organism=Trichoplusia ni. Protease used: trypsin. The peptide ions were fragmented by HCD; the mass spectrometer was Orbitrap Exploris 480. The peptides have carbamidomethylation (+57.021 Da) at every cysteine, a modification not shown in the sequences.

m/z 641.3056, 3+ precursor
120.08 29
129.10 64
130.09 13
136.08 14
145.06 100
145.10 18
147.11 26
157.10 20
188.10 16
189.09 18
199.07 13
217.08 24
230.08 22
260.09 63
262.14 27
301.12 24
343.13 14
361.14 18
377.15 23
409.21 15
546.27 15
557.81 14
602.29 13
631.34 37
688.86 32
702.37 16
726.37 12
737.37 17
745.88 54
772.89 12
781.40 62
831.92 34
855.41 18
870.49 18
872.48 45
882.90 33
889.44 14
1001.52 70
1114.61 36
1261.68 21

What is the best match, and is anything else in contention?
SGDTANDFIEGLRHFDK
Confidence: confident, 99%

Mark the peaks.
147.11 [y1]; 262.14 [y2]; 409.21 [y3]; 546.27 [y4]; 702.37 [y5]; 872.48 [y7]; 1001.52 [y8]; 1114.61 [y9]; 557.81 [y9++]; 1261.68 [y10]; 631.34 [y10++]; 688.86 [y11++]; 745.88 [y12++]; 781.40 [y13++]; 831.92 [y14++]; 889.44 [y15++]; 145.06 [b2]; 260.09 [b3]; 361.14 [b4]; 129.10 [y1-H2O]; 130.09 [y1-NH3]; 737.37 [y12-NH3++]; 772.89 [y13-NH3++]; 343.13 [b4-H2O]; 189.09 [internal-DT-CO]; 199.07 [internal-DT-H2O]; 217.08 [internal-DT]; 230.08 [internal-ND]; 301.12 [internal-AND]; 377.15 [internal-NDF]; 120.08 [F immonium]

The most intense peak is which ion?
Peak at m/z 145.06, assigned b2: the first 2 residues (SG), charge 1+.

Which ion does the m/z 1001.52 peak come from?
The signal at m/z 1001.52 is annotated y8: the last 8 residues (EGLRHFDK), charge 1+.